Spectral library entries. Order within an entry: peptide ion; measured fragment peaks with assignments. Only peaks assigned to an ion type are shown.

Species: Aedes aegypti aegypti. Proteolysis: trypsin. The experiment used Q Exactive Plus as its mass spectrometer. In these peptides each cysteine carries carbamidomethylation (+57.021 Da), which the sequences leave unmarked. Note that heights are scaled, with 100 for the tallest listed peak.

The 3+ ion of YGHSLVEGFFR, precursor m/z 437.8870
102.055,30 E immonium;110.072,33 H immonium;120.081,100 F immonium;136.075,39 Y immonium;
158.092,9 y1-NH3;167.093,3 GH-CO internal;173.128,6 SL-CO internal;175.119,54 y1;
177.102,15 GF-CO internal;195.088,3 GH internal;201.123,9 SL internal;205.097,3 GF internal;
207.088,3 HS-H2O internal;225.098,8 HS internal;229.117,2 VE internal;235.131,3 y3²⁺;
264.107,2 GHS-H2O internal;282.121,8 GHS internal;305.161,21 y2-NH3;322.187,42 y2;
330.158,2 a3;340.142,3 b3-H2O;358.151,13 b3;395.202,4 GHSL internal;
417.186,3 a4;427.174,13 b4-H2O;445.183,16 b4;469.256,14 y3;
526.277,83 y4;530.273,11 a5;540.255,23 b5-H2O;558.266,29 b5;
637.307,29 y5-H2O;655.319,66 y5;754.387,8 y6
Confidence in the match: 99%

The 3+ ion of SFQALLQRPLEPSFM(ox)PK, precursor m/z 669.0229
101.071,33 Q immonium;120.081,29 F immonium;129.102,8 y1-H2O;147.113,6 y1;
172.108,6 QA-CO internal;200.103,9 QA internal;207.113,100 a2;226.155,10 y2-H2O;
235.107,22 b2;242.150,3 LQ internal;244.165,48 y2;276.135,6 FQ internal;
285.167,3 QR internal;313.188,4 QAL internal;327.203,5 y3-CH4SO;345.155,3 b3-H2O;
361.682,6 y6²⁺;363.166,17 b3;391.198,6 y3;398.251,3 LQR internal;
416.193,4 b4-H2O;434.203,14 b4;479.194,5 PSFM(ox) internal;511.335,3 LLQR internal;
538.268,2 y4;547.287,3 b5;577.319,3 y10-CH4SO²⁺;609.320,6 y10²⁺;
641.350,6 y11-CH4SO²⁺;658.356,11 y6-CH4SO;673.348,11 y11²⁺;697.894,14 y12-CH4SO²⁺;
722.351,17 y6;729.890,25 y12²⁺;754.434,14 y13-CH4SO²⁺;786.433,19 y13²⁺;
789.952,19 y14-CH4SO²⁺;821.950,27 y14²⁺;853.981,13 y15-CH4SO²⁺;877.466,7 y15-NH3²⁺;
885.983,13 y15²⁺;1061.534,5 y9
Confidence in the match: 99%

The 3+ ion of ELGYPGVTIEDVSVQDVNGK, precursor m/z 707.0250
101.071,8 Q immonium;102.055,13 a1;129.102,18 y1-H2O;136.076,100 Y immonium;
147.113,11 y1;155.081,21 PG internal;173.128,15 VT-CO internal;187.108,24 y2-NH3;
201.123,7 VT internal;204.134,23 y2;215.139,48 a2;225.123,28 b2-H2O;
227.066,8 ED-H2O internal;228.134,27 VQ internal;243.134,17 b2;244.093,14 QD internal;
245.076,10 ED internal;254.150,31 PGV internal;282.145,7 b3-H2O;300.155,19 b3;
301.151,16 y3-NH3;318.177,47 y3;343.162,12 VQD internal;355.197,24 PGVT internal;
358.161,9 IED internal;417.210,16 YPGV internal;417.249,12 y4;430.193,12 SVQD internal;
435.224,17 a4;445.209,10 b4-H2O;459.207,9 TIED internal;463.218,10 b4;
532.272,38 y5;597.325,15 PGVTIE internal;642.322,9 y6-H2O;643.304,29 y6-NH3;
660.330,52 y6;716.361,13 b7;759.398,30 y7;799.396,10 b8-H2O;
817.409,15 b8;846.430,77 y8;945.494,13 y9;1060.527,21 y10;
1189.570,16 y11
Confidence in the match: 99%